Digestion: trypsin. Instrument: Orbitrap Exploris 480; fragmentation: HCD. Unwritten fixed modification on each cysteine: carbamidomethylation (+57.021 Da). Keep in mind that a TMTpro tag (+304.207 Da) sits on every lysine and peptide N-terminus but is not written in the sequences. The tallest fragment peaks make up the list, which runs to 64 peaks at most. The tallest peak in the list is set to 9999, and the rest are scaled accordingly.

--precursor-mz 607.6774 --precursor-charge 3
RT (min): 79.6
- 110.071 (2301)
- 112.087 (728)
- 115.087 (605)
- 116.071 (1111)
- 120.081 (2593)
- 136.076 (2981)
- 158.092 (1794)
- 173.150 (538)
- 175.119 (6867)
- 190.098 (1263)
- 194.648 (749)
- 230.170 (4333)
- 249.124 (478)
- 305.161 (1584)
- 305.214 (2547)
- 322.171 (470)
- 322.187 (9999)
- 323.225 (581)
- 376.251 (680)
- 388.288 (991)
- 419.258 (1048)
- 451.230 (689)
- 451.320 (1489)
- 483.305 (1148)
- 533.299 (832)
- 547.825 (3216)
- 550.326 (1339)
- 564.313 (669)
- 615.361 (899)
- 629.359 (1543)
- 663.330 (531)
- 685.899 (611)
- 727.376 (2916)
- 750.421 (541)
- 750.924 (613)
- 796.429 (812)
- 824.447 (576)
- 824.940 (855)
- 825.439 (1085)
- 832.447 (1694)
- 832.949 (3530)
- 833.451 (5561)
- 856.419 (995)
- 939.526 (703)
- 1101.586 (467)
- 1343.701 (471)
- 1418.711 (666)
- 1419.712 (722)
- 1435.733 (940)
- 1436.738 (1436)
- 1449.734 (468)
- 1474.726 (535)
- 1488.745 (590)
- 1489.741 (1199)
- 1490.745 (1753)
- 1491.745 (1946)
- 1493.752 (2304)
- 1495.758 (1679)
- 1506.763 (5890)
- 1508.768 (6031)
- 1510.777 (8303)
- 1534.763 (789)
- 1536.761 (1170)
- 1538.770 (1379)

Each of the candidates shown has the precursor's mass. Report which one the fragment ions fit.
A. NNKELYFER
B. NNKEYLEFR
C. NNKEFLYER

The peptide is NNKEYLEFR (B). Matching b and y ions: 9 for A, 13 for B and 7 for C.

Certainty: secure
Peak assignments: {"immonium R-NH3": 112.09, "immonium F": 120.08, "immonium Y": 136.08, "y1-NH3": 158.09, "y1": 175.12, "y2-NH3": 305.16, "cleaved tag": 305.21, "y2": 322.19, "b1": 419.26, "y3": 451.23, "b3^2": 483.31, "b2": 533.30, "b4^2": 547.83, "y4": 564.31, "b5^2": 629.36, "b6^2": 685.90, "y5": 727.38, "b7^2": 750.42, "b7^2 M+1": 750.92, "y6": 856.42}